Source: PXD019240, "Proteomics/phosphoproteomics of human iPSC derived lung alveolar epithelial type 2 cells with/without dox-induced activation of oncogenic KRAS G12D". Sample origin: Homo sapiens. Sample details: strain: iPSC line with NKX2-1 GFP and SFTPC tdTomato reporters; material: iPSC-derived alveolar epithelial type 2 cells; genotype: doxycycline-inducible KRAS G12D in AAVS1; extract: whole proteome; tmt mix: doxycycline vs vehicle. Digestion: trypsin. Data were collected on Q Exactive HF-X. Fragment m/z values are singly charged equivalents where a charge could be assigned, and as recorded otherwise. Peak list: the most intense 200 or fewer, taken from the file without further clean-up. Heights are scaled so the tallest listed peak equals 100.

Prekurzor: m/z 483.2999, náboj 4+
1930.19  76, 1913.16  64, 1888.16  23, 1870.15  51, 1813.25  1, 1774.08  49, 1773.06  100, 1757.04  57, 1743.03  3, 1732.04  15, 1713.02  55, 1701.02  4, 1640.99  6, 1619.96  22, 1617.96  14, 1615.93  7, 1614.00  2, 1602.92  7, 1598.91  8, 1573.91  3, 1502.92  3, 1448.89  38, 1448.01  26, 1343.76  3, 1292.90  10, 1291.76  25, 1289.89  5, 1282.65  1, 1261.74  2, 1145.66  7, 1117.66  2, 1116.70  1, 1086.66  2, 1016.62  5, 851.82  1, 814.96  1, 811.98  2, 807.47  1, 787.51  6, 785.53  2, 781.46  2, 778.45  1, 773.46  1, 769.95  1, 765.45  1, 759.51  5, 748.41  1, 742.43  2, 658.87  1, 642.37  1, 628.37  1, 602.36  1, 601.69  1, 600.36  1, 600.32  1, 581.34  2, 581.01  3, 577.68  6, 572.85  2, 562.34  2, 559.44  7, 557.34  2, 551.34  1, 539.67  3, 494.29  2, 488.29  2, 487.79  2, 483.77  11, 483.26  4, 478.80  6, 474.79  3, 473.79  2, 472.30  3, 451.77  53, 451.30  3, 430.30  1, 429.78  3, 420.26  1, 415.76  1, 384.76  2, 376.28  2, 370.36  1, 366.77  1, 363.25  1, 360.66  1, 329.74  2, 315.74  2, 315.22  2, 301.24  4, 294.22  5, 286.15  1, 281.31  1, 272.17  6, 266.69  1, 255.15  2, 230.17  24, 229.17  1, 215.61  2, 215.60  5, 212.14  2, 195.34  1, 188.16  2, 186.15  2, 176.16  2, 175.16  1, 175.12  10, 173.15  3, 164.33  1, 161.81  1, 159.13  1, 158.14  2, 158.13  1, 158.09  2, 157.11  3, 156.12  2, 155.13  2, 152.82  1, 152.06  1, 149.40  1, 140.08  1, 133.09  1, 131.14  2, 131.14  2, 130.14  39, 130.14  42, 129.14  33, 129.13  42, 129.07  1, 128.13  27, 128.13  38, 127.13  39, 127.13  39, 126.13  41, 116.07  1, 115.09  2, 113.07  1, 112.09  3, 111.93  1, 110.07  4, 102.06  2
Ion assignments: 175.12 = y1 +R, 272.17 = y2 +P, 785.53 = y4 +K(tmt)R, 1343.76 = y10, 294.22 = b1++ +(tmt)-K(tmt), 329.74 = b2++ +A, 787.51 = b3 +E, 429.78 = b4++ +A, 1016.62 = b6 +TG, 1145.66 = b7 +E, 1502.92 = b8 +K(tmt), 157.11 = y1-H2O, 158.09 = y1-NH3, 255.15 = y2-NH3, 384.76 = y4-NH3++, 559.44 = a1, 759.51 = a3, 1117.66 = a7, 478.80 = parent-H2O++++, 1930.19 = parent, 102.06 = imm(E), 112.09 = imm(R-NH3), 230.17 = whole tag, 126.13 = tag reporter, 127.13 = tag reporter, 127.13 = tag reporter, 128.13 = tag reporter, 128.13 = tag reporter, 129.13 = tag reporter, 129.14 = tag reporter, 130.14 = tag reporter, 130.14 = tag reporter, 131.14 = tag reporter, 131.14 = tag reporter
Proposed peptide: (tmt)-K(tmt)AEATGEK(tmt)RPR
Chance of being right: 0.90
Competing matches: none in contention
PTMs: a TMT 6/10/11-plex tag on the N-terminus, a TMT 6/10/11-plex tag on K1 and a TMT 6/10/11-plex tag on K8; Calculated monoisotopic mass: 1929.1728 Da; Explained intensity: 40%; Species: Homo sapiens; Stretches of unproven order: T5-G6